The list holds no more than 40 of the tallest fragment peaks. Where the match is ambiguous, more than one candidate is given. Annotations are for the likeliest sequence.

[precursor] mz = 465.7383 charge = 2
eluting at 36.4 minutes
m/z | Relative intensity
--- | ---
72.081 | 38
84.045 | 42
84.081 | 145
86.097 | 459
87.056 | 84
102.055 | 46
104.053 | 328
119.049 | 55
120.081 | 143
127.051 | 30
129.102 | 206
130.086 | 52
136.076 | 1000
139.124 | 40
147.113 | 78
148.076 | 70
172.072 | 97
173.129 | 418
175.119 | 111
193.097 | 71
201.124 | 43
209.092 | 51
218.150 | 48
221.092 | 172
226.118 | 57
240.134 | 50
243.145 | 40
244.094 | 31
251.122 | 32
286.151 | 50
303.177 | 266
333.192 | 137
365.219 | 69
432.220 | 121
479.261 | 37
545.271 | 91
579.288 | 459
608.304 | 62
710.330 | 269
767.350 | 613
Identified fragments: 147.11 y1, 333.19 y2, 545.27 y4, 172.07 b2, 129.10 y1-H2O, 130.09 y1-NH3, 767.35 b7-NH3, 84.08 imm(K-NH3), 86.10 imm(L/I), 87.06 imm(N)
Possible peptides:
#1 GNITPDWK - 0.95
Chemical formula: C42H63N11O13
Calculated monoisotopic mass: 929.4607 Da
Mass error: +1.5 ppm
Matched intensity: 32%
From protein: Uncharacterized protein (FUT82_03100, A0A0B7GRP2)
Location: 108-115
Neutral mass: 929.462 Da

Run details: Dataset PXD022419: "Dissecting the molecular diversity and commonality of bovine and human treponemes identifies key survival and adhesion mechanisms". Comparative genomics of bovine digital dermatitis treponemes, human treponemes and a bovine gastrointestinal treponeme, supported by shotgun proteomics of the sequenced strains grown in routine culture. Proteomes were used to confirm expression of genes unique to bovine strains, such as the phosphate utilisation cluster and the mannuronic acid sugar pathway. Recorded for this sample: organism: Treponema phagedenis; material: cell pellet. Protease for the digest: trypsin. MS instrument: Q Exactive.